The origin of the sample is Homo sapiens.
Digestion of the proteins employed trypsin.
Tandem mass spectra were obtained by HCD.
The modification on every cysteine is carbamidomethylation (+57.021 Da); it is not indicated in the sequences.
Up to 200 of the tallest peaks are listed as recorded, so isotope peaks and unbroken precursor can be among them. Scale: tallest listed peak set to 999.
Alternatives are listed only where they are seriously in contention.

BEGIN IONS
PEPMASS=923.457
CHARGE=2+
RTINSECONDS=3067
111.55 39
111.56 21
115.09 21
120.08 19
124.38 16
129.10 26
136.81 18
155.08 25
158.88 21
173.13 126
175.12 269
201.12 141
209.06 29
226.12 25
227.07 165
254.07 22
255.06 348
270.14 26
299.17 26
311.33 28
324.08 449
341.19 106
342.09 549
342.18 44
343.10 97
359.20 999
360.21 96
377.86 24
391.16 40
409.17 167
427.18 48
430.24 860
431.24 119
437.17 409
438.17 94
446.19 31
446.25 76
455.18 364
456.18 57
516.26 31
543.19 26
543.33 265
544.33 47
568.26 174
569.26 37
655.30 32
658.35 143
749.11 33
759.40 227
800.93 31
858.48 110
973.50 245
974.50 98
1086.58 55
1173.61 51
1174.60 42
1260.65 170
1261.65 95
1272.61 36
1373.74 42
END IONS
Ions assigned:
* 173.13 = internal-SI-CO
* 175.12 = y_1
* 201.12 = internal-SI
* 255.06 = b_2-H2O
* 341.19 = y_3-H2O
* 342.09 = b_3-H2O
* 342.18 = y_3-NH3
* 343.10 = b_3-H2O iso1
* 359.20 = y_3
* 360.21 = y_3 iso1
* 430.24 = y_4
* 431.24 = y_4 iso1
* 455.18 = b_4-H2O
* 456.18 = b_4-H2O iso1
* 543.33 = y_5
* 544.33 = y_5 iso1
* 568.26 = b_5-H2O
* 569.26 = b_5-H2O iso1
* 655.30 = b_6-H2O
* 658.35 = y_6
* 759.40 = y_7
* 858.48 = y_8
* 973.50 = y_9
* 974.50 = y_9 iso1
* 1086.58 = y_10
* 1173.61 = y_11
* 1260.65 = y_12
* 1261.65 = y_12 iso1
* 1373.74 = y_13
What it could be:
1) [Acetyl]-DDSIISSLDVTDIAPSR	99%
PTMs: acetylation on the N-terminus | From protein: DNA repair protein XRCC4 (XRCC4, Q13426) | Location: 254-270 | Taxon: Homo sapiens | Residues the ladder does not order: D1-I4, P15-S16